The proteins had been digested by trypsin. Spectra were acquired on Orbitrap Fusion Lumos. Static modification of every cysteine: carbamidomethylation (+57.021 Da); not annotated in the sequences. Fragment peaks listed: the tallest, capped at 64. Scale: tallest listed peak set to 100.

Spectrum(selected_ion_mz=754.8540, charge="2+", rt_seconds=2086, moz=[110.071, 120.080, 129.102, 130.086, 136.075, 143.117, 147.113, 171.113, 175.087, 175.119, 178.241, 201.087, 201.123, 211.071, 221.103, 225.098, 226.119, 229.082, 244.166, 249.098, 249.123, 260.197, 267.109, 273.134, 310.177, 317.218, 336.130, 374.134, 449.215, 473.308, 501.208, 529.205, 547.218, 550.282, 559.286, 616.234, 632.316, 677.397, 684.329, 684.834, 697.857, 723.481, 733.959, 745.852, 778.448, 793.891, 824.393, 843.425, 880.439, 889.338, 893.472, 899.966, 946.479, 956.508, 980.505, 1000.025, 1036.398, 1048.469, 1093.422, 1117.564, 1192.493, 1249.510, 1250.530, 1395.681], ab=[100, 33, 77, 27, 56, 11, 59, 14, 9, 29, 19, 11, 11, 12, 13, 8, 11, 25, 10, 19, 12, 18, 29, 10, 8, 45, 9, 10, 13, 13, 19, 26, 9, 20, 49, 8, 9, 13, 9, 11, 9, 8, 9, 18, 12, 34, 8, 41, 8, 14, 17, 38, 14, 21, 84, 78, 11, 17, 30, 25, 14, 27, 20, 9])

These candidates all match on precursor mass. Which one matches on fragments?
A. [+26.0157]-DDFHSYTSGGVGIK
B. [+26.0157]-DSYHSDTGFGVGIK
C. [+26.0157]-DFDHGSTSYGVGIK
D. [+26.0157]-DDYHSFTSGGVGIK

Answer: B
For the b and y ions, the match counts are 10 for A, 20 for B, 10 for C and 10 for D.

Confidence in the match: 0.85
Fragment annotation: 110.071 = H immonium | 120.080 = F immonium | 129.102 = y1-H2O | 130.086 = y1-NH3 | 136.075 = Y immonium | 143.117 = int. GI-CO | 147.113 = y1 | 171.113 = int. GI | 201.087 = a2 | 211.071 = b2-H2O | 225.098 = int. HS | 229.082 = b2 | 260.197 = y2 | 317.218 = y3 | 374.134 = b3-H2O | 473.308 = y5 | 501.208 = a4 | 529.205 = b4 | 547.218 = b10 2+ | 550.282 = y11-H2O 2+ | 559.286 = y11 2+ | 616.234 = b5 | 677.397 = y7 | 684.329 = y13 2+ | 684.834 = y13 2+ isotope | 745.852 = parent-H2O 2+ | 778.448 = y8 | 889.338 = b8 | 893.472 = y9 | 980.505 = y10 | 1036.398 = b9 | 1093.422 = b10 | 1117.564 = y11 | 1192.493 = b11 | 1249.510 = b12